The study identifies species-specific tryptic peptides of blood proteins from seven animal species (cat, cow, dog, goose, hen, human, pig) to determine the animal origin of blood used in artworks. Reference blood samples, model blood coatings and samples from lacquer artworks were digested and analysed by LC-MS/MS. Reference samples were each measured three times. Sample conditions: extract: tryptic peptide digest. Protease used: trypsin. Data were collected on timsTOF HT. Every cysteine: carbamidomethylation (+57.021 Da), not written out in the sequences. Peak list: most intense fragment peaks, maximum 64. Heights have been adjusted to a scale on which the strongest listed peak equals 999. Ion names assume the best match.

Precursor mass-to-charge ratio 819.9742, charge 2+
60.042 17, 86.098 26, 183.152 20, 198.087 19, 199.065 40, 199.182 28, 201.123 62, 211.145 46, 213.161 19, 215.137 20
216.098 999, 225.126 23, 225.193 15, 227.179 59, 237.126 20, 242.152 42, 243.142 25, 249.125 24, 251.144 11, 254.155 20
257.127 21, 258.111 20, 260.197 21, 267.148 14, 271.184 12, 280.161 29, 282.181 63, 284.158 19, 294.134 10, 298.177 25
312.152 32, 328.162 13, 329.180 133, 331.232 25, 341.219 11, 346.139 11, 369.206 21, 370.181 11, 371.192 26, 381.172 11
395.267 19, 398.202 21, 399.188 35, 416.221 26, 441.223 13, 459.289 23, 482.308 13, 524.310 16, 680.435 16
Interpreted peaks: 260.20: y2 | 331.23: y3 | 459.29: y4 | 216.10: b2 | 329.18: b3 | 416.22: b4 | 198.09: b2-H2O | 312.15: b3-NH3 | 398.20: b4-H2O | 399.19: b4-NH3 | 201.12: internal LS | 211.15: internal PL | 242.15: internal QL | 282.18: internal PLA | 298.18: internal LSP | 328.16: internal QQA | 371.19: internal ELQ | 395.27: internal PLAL | 524.31: internal PLALE | 86.10: imm(L/I)
Sequence: SQLSPLALELQQALK
How sure: strong
Mods: none | Chemical formula: C73H127N19O23 | Precursor error: -0.8 ppm | Bonds covered: 6 of 14 | Protein's organism: Anser cygnoides